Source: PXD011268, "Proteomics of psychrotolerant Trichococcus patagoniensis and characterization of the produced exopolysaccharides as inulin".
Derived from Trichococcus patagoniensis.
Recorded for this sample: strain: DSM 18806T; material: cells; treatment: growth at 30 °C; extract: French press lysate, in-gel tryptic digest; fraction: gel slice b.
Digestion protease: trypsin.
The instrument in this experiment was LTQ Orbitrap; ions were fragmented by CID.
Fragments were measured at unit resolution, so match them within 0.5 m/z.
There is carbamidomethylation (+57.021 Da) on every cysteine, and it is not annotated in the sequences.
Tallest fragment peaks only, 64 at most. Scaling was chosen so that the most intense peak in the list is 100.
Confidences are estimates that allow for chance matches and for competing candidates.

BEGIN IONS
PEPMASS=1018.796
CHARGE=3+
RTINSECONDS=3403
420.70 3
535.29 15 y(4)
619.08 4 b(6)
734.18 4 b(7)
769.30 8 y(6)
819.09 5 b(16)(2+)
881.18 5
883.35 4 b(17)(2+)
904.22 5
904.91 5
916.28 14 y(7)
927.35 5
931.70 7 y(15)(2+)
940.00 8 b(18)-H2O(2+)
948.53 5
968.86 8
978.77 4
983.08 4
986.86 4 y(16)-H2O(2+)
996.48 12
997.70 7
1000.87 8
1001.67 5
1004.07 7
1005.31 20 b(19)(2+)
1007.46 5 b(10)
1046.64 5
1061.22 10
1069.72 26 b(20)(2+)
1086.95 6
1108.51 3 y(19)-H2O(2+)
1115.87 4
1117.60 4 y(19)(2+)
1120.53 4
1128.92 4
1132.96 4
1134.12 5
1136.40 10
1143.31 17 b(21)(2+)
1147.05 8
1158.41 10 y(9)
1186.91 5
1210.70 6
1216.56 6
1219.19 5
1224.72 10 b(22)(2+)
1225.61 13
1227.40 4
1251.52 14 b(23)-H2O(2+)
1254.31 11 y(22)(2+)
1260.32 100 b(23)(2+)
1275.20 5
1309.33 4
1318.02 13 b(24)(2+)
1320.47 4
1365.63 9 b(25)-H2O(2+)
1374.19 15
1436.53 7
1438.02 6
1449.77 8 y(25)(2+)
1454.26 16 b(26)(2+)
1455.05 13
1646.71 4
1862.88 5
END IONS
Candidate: GVYDLADSGEGEKTVDEMIEFYADLCK, probability 0.99
Modifications: only the fixed ones; Elemental formula: C132H200N30O49S2; Theoretical neutral mass: 3053.3522 Da; Protein's organism: Trichococcus patagoniensis